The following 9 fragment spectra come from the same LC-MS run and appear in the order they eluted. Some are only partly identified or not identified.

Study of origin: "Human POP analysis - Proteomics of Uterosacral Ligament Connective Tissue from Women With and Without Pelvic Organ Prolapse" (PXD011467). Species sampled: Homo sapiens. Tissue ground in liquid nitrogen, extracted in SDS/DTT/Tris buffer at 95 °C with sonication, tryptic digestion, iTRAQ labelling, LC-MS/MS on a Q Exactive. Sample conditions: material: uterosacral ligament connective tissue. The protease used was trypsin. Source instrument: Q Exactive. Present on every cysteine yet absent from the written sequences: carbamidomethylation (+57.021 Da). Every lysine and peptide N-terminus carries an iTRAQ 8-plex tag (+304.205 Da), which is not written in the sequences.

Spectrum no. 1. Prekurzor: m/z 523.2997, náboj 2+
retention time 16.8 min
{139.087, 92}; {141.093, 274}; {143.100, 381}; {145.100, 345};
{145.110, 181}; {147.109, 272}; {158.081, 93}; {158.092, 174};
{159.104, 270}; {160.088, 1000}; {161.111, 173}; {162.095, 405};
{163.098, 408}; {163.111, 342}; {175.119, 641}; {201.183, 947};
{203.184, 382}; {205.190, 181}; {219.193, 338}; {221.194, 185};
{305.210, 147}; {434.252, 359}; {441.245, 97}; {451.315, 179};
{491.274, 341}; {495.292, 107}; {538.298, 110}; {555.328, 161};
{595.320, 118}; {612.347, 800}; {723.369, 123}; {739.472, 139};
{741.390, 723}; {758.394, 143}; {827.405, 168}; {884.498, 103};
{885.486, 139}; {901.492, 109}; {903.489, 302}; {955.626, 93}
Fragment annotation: 612.347: y6, 175.119: y1, 434.252: b1, 491.274: b2, 158.092: y1-NH3, 555.328: y5, 305.210: intact tag, 758.394: b5, 595.320: y6-NH3, 538.298: y5-NH3, 441.245: y4-NH3
Interpretation: EGPP[+15.9949]GLR - likely, 70%

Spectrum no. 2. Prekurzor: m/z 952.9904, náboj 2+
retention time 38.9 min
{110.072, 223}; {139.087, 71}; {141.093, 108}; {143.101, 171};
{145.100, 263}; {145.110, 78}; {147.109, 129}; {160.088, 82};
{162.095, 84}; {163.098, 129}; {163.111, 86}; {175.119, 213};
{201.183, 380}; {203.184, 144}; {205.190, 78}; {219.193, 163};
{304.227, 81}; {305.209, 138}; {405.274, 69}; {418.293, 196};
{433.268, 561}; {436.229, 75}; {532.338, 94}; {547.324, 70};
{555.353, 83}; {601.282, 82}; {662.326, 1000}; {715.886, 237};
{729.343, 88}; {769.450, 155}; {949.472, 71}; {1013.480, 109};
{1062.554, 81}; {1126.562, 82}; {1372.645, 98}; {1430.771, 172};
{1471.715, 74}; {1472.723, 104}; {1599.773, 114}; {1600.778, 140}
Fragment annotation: 433.268: b1, 110.072: imm(H), 175.119: y1, 1472.723: y12 iso1, 1372.645: y11, 532.338: b2, 729.343: y6, 601.282: y5, 1062.554: b6, 1471.715: y12, 949.472: b5, 405.274: a1
Interpretation: QVCEQLIQSHMAR with an M+1 precursor - confident, 99%
Chemical formula: C72[13C]7H134N25[15N]O24S2
Monoisotopic mass: 1902.9711 Da
Organism: Homo sapiens
Residues whose order the peaks leave open: C3-Q5, S9-A12

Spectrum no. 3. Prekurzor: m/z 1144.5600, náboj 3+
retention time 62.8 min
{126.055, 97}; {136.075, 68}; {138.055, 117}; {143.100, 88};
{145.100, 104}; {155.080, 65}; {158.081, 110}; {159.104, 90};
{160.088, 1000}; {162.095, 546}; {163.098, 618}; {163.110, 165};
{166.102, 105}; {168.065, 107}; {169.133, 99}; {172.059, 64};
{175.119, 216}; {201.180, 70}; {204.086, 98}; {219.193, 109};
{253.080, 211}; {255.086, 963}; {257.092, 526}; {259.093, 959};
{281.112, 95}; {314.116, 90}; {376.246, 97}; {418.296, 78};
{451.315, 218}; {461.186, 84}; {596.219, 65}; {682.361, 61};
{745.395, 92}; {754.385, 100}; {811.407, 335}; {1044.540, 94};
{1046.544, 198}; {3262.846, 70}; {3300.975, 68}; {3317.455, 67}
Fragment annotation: 160.088: y3++, 811.407: b4, 175.119: y1, 376.246: y4++, 418.296: b1, 136.075: imm(Y)
Interpretation: LDDYLN[+0.9840]TPLPEEIDANTCGEDKGSR - unlikely, 30% / PCPPGTFSAAWGSSPCQPHARCSLWRR with an M+1 precursor - unlikely, 10% / LDDYLNTPLPEEIDANTCGEDKGSR with an M+1 precursor - unlikely, 10% / LDDYLNTPLPEEIDAN[+0.9840]TCGEDKGSR - unlikely, 10%

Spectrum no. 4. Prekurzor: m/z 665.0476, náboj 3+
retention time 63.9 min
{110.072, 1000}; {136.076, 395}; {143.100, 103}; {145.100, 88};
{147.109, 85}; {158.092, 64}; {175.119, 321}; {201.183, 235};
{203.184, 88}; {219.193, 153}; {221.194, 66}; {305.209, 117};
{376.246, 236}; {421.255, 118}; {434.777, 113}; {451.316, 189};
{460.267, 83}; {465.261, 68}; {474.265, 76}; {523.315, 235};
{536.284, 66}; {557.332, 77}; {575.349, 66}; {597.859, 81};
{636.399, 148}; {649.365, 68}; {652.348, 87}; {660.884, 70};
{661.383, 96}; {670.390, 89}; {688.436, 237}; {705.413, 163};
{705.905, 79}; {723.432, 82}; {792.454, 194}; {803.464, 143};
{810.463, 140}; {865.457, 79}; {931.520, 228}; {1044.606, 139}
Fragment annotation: 110.072: imm(H), 175.119: y1, 688.436: y6, 376.246: b1, 523.315: b2, 931.520: y8, 792.454: b5-H2O, 705.413: b4-H2O, 636.399: b3, 803.464: y7, 810.463: b5, 1044.606: y9, 305.209: intact tag, 652.348: b9++, 723.432: b4, 557.332: y5-H2O, 474.265: b6++, 465.261: b6-H2O++, 575.349: y5, 158.092: y1-NH3
Interpretation: AFLSSHLQDLSTIVR with an M+2 precursor - confident, 99%
Chemical formula: C82[13C]7H147N24[15N]O26
Monoisotopic mass: 1990.1154 Da
Organism: Homo sapiens
Residues whose order the peaks leave open: S11-V14

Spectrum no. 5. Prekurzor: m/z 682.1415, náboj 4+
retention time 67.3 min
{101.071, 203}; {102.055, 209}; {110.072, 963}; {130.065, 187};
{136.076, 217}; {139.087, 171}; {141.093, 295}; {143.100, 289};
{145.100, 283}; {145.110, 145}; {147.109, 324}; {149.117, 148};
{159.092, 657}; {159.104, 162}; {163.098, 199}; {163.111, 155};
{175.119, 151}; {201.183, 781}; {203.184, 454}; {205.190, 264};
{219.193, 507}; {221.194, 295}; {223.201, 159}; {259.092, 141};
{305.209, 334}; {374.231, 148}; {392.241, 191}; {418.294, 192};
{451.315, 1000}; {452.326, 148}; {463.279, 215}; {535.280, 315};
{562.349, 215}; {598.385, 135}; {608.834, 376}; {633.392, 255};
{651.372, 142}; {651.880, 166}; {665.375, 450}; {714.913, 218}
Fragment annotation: 451.315: y1, 110.072: imm(H), 665.375: b9++, 608.834: b8++, 714.913: b10++, 136.076: imm(Y), 562.349: y2-NH3, 102.055: imm(E), 101.071: imm(Q)
Interpretation: TIVHYSPNLVFSGIEAIQK with an M+1 precursor - possible, 55%

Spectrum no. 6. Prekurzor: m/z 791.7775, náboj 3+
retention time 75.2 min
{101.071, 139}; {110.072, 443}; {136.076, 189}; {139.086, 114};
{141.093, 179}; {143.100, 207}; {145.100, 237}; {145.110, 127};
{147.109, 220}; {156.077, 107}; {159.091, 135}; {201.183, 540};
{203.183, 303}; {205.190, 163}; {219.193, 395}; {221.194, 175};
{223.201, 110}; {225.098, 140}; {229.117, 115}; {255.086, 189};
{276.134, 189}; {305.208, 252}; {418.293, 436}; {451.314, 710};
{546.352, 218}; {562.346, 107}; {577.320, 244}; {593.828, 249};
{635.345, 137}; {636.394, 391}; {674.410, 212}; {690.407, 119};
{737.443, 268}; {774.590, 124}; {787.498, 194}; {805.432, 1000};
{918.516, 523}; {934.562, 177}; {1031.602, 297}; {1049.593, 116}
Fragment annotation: 805.432: b5, 451.314: y1, 918.516: b6, 636.394: y3, 1031.602: b7, 737.443: y4, 577.320: b3, 101.071: imm(Q), 690.407: b4, 562.346: y2-NH3
Interpretation: SNALDIIFQTDLTGQK with an M+1 precursor - probable, 95%
Chemical formula: C91[13C]14H174N26[15N]2O33
Monoisotopic mass: 2371.3208 Da
Organism: Homo sapiens
Residues whose order the peaks leave open: S1-A3, F8-L12, G14-Q15

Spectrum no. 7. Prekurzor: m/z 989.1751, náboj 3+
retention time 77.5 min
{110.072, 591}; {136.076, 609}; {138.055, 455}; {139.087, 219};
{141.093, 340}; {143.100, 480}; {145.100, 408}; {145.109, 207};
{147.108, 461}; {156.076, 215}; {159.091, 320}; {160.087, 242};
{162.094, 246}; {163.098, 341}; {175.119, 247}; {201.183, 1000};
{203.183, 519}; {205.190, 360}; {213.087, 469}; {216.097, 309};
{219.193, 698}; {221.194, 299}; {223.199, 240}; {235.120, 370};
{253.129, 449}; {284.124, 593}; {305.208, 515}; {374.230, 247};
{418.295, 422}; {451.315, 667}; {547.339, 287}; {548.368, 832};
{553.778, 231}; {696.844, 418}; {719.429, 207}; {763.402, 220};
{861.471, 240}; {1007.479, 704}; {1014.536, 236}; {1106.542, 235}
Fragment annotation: 1007.479: b6, 110.072: imm(H), 253.129: y2, 418.295: b1, 235.120: y2-H2O, 547.339: b2, 1014.536: y6, 1106.542: b7, 763.402: b4, 156.076: y1
Interpretation: LESEEDVSQAFLEAVAEEKPH - probable, 90%
Chemical formula: C116[13C]14H205N31[15N]2O45
Monoisotopic mass: 2964.5178 Da
Organism: Homo sapiens
Residues whose order the peaks leave open: S3-E4, E5-D6, S8-V15, A16-K19

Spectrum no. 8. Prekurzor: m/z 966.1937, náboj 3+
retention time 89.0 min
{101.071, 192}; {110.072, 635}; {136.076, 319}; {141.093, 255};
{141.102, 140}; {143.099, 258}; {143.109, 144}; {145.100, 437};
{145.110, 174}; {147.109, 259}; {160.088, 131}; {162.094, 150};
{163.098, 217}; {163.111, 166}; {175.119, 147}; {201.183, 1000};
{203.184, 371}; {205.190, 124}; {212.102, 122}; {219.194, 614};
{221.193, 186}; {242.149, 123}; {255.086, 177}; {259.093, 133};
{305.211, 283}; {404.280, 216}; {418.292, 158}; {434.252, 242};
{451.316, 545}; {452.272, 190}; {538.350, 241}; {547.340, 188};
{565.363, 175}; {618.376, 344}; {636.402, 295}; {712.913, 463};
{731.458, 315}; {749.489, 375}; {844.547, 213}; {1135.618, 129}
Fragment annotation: 451.316: y1, 749.489: b4, 136.076: imm(Y), 636.402: b3, 305.211: intact tag, 538.350: y2, 101.071: imm(Q), 565.363: b2
Interpretation: FLAITTDCLQLLAYGNQESK with an M+3 precursor - possible, 55% / FLAITTDCLQILAYGNQESK with an M+3 precursor - unlikely, 20%

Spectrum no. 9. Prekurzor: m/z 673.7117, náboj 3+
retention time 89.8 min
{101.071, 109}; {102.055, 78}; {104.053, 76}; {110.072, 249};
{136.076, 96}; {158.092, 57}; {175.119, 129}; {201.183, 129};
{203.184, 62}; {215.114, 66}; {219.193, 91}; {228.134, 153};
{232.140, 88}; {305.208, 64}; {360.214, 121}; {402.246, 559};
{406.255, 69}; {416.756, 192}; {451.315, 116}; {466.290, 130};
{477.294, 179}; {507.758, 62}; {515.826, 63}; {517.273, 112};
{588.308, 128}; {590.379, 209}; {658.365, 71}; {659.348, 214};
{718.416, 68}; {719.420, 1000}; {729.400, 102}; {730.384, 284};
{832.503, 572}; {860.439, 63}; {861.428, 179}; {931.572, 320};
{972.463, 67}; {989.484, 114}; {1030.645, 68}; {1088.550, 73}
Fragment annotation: 719.420: b4, 832.503: b5, 402.246: y4, 931.572: b6, 730.384: y8, 659.348: y7, 590.379: b3, 477.294: b2, 861.428: y9, 228.134: internal VQ, 175.119: y1, 588.308: y6, 989.484: y10, 517.273: y5, 101.071: imm(Q), 232.140: y2, 102.055: imm(E), 104.053: imm(M), 1088.550: y11, 406.255: b1, 1030.645: b7, 972.463: y10-NH3, 215.114: y2-NH3, 158.092: y1-NH3
Interpretation: TAIEIVVQMAAAN[+0.9840]GIGR - confident, 99%
Chemical formula: C80[13C]7H151N24[15N]O27S
Monoisotopic mass: 2018.1137 Da
Organism: Homo sapiens
Residues whose order the peaks leave open: G14-I15